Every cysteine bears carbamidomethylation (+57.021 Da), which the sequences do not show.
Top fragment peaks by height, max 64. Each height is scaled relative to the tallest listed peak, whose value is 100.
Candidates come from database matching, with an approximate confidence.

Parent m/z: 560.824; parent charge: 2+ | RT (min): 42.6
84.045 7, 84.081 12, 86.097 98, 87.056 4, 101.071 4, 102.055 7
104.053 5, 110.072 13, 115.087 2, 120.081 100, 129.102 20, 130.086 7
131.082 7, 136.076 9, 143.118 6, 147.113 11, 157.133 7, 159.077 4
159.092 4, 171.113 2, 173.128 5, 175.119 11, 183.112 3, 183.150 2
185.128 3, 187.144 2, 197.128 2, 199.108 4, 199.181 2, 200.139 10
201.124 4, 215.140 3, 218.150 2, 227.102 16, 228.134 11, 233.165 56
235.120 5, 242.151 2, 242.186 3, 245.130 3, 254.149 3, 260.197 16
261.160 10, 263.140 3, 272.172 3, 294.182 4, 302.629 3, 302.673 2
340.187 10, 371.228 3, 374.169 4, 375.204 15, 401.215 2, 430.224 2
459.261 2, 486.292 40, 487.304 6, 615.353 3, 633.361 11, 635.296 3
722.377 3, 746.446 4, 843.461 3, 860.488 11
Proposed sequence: FINLFPELK (high)
PTMs: none | Calculated monoisotopic mass: 1119.6328 Da | Intensity explained: 78% | Bond coverage: 6 of 8 | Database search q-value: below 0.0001 | Protein: AP-2 complex subunit alpha (EmuJ_001050200, A0A068YKU8) | Residues: 547-555 | Order taken from the database: F1-I2, P6-E7
What each peak is: y1 (147.11), y2 (260.20), y4 (486.29), y5 (633.36), y6 (746.45), y7 (860.49), b2 (261.16), b3 (375.20), y1-H2O (129.10), y1-NH3 (130.09), y2-H2O (242.19), y3-H2O (371.23), y5-H2O (615.35), y7-NH3 (843.46), a2 (233.17), internal PE-CO (199.11), internal IN-CO (200.14), internal PE (227.10), internal IN (228.13), internal FP (245.13), internal PEL (340.19), internal FPE (374.17), immonium E-H2O (84.05), immonium K-NH3 (84.08), immonium L/I (86.10), immonium N (87.06), immonium E (102.06), immonium F (120.08)

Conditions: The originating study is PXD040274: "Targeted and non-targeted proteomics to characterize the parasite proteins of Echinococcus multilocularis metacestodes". organism=Echinococcus multilocularis. Experimental condition: material: metacestode vesicle tissue; method: nanoLC C18, Q Exactive, data-dependent label-free. Enzymatic digestion was performed using trypsin. Fragmentation was carried out by HCD.